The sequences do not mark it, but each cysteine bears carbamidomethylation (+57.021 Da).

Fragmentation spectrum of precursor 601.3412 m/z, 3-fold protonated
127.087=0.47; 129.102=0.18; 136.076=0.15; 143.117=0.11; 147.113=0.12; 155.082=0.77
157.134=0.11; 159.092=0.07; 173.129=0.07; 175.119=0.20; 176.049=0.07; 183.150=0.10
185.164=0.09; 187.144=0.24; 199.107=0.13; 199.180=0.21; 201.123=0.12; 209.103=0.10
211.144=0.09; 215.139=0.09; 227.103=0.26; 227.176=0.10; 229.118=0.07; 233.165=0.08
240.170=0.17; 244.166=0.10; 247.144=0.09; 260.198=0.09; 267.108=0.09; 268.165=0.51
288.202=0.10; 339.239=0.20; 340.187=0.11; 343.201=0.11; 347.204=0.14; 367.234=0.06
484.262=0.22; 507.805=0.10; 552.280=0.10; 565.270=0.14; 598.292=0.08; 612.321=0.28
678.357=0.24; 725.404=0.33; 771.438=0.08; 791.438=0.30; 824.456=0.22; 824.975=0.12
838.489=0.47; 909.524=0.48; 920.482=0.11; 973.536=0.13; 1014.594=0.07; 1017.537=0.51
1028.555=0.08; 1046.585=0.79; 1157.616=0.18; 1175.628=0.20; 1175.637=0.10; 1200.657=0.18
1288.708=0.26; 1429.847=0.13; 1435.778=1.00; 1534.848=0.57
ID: GPLVFLEHALIQHATR - secure, 99%
Mods: none
Chemical formula: C83H132N24O21
Calculated mass: 1800.9999 Da
Precursor mass error: +1.0 ppm
Backbone bonds with an ion: 13 of 15
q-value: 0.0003
From protein: serine--tRNA ligase (NEMVEDRAFT_v1g239510, A7RN37)
Residues: 198-213
Peak identities:
a2 127.09
b2 155.08
y1 175.12
internal PL-CO 183.15
internal LI-CO 199.18
internal HA 209.10
internal PL 211.14
internal LI 227.18
a3 240.17
internal VF 247.14
internal EH 267.11
b3 268.17
a4 339.24
y3 347.20
b4 367.23
y4 484.26
y5 612.32
y6 725.40
y7 838.49
y8 909.52
y9 1046.59
y10-H2O 1157.62
y10 1175.63
y11 1288.71
y12 1435.78
y13 1534.85

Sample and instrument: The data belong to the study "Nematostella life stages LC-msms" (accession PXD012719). Taxonomy: Nematostella vectensis. Enzyme used for proteolysis: trypsin. These spectra were measured on Q Exactive. Charge deconvolution was applied to those fragments whose charge was readable.